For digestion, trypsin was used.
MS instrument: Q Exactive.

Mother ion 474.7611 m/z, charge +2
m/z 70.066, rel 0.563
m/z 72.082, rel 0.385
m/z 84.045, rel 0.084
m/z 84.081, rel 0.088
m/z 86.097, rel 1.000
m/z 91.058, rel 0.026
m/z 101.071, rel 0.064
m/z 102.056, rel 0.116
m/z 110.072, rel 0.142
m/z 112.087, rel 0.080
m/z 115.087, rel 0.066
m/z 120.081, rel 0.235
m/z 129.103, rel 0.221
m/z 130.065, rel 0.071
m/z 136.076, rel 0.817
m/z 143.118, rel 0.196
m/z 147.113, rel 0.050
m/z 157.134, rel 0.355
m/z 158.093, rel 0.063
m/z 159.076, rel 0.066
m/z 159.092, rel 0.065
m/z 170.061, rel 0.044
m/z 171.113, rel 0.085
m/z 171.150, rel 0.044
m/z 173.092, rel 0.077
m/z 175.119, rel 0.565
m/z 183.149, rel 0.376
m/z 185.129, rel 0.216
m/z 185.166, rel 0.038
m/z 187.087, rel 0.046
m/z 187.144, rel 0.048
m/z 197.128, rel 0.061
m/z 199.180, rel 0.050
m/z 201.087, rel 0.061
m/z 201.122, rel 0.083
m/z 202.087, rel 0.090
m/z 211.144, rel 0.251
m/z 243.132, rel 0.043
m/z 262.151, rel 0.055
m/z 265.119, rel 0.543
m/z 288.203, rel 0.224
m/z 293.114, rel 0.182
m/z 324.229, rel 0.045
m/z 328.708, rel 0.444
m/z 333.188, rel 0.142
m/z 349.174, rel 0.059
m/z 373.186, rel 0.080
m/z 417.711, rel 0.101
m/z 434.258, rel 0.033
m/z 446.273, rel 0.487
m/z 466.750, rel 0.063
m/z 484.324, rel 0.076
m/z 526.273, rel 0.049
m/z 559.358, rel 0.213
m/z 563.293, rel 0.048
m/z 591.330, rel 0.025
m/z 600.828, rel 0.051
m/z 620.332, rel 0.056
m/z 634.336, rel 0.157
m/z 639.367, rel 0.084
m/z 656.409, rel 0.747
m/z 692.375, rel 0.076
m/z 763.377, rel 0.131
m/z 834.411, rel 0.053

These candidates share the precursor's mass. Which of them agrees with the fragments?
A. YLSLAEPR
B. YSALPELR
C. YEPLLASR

C (YEPLLASR). Matched b and y fragment ions: 1 for A, 2 for B and 8 for C.

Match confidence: high, 99%
Peak assignments: imm P (70.066) | imm E-H2O (84.045) | imm L/I (86.097) | imm E (102.056) | imm R-NH3 (112.087) | imm Y (136.076) | int(LA-CO) (157.134) | y1-NH3+ (158.093) | int(AS) (159.076) | y1+ (175.119) | int(PL-CO) (183.149) | int(LA) (185.129) | int(PL) (211.144) | y2+ (262.151) | a2+ (265.119) | b2+ (293.114) | int(PLL) (324.229) | y6++ (328.708) | y3+ (333.188) | y4+ (446.273) | y5+ (559.358) | y6+ (656.409)